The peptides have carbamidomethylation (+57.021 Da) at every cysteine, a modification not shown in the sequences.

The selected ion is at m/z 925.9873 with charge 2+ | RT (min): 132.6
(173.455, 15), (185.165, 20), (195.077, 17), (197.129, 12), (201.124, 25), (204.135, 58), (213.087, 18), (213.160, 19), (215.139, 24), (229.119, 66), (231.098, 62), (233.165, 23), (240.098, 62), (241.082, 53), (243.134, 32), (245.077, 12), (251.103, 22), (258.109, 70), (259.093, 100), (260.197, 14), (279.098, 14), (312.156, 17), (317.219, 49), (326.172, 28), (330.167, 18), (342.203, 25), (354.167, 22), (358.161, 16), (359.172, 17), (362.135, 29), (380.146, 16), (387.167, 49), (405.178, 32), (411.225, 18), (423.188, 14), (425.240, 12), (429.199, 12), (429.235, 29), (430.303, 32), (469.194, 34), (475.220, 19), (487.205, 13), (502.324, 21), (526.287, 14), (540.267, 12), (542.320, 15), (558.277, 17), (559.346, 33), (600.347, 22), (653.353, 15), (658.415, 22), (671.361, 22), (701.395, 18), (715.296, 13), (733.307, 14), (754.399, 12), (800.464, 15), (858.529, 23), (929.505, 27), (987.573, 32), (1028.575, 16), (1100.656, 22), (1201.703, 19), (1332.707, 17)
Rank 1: EEIDYTIESLVEIIGK
Estimated probability: 0.99
Modifications: none
Molecular formula: C83H135N17O30
Calculated monoisotopic mass: 1849.9561 Da
Precursor mass error: +2.1 ppm
Matched intensity: 45%
Bonds covered: 11 of 15
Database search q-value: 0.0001
From protein: Cysteine desulfurase (nifS, D5RE20)
Organism: Fusobacterium nucleatum
Neutral mass: 1849.960 Da
Fragment matches:
ion	m/z
b2	259.093
a2	231.098
y2	204.135
b2-H2O	241.082
y3	317.219
b4-H2O	469.194
y5	559.346
y9	987.573
y4	430.303
int(DYT-H2O)	362.135
int(ESLV)	429.235
int(LVE)	342.203
y8	858.529
y6	658.415
b3-H2O	354.167
y10	1100.656
y11	1201.703
int(IES)	330.167
int(IES-H2O)	312.156
int(DYT)	380.146
int(EID)	358.161
y5-NH3	542.320
b6-H2O	733.307
b4	487.205

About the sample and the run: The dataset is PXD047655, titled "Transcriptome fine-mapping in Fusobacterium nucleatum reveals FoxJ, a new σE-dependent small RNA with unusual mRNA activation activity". Sample source (organism): Fusobacterium nucleatum subsp. nucleatum ATCC 23726. Conditions of this sample: strain: ATCC 23726; material: cells; genome: NZ_CP028109.1. Proteolytic enzyme: trypsin. MS/MS on Orbitrap Fusion, fragmentation by HCD.